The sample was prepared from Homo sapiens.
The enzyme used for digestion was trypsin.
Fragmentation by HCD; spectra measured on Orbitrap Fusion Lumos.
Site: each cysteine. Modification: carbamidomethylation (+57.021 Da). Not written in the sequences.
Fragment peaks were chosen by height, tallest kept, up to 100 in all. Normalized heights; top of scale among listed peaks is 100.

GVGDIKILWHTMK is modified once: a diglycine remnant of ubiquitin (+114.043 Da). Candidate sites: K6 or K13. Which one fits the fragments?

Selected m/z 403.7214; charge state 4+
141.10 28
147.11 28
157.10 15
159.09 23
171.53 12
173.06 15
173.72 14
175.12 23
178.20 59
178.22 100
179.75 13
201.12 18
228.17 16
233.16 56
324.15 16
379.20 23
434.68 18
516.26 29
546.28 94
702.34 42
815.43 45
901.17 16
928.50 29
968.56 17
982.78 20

With the modification at K6, the peptide reads GVGDIK(gg)ILWHTMK. Checked against y5 at 702.34, y6 at 815.43 and y7 at 928.50: K6 fits, no fit for K13.

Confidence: 0.99
Fragment assignments:
- 147.11: y1
- 157.10: b2
- 159.09: Imm-W
- 379.20: y3
- 516.26: y4
- 702.34: y5
- 815.43: y6
- 928.50: y7